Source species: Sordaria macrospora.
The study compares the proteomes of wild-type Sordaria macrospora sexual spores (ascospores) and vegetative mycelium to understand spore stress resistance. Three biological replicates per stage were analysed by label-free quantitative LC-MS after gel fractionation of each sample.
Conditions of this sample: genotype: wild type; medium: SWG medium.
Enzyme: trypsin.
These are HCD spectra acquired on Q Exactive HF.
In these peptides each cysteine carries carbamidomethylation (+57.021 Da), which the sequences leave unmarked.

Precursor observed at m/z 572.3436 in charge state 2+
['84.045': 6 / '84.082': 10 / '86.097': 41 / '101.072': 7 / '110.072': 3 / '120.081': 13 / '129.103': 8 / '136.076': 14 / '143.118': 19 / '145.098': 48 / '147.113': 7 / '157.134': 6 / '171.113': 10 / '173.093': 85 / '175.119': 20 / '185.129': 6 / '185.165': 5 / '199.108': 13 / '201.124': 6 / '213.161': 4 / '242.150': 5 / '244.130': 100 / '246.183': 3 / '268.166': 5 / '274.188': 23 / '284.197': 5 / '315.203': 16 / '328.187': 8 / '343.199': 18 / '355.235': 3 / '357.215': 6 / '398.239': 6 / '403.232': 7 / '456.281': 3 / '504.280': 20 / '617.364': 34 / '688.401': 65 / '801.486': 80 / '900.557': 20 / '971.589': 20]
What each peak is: 175.12 y1 +R | 274.19 y2 +V | 403.23 y3 +E | 504.28 y4 +T | 617.36 y5 +L | 688.40 y6 +A | 801.49 y7 +L | 900.56 y8 +V | 971.59 y9 +A | 173.09 b2 +TA | 244.13 b3 +A | 343.20 b4 +V | 456.28 b5 +L | 145.10 a2 | 315.20 a4 | 143.12 internal-AV-CO | 157.13 internal-LA-CO | 171.11 internal-AV | 185.13 internal-LA | 185.17 internal-VL-CO | 213.16 internal-VL | 242.15 internal-AAV | 284.20 internal-AVL | 355.24 internal-AAVL | 84.05 Imm-E-H2O | 86.10 Imm-L/I
Rank 1: TAAVLALTEVR (99%)
Modified residues: none
Elemental formula: C50H90N14O16
Error: +5.9 ppm
Share of listed intensity explained: 86%
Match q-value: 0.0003
Source protein: 60S ribosomal protein L8 (SMACR_03419, A0A8S8ZCL8)
Stretches of unproven order: T1-A2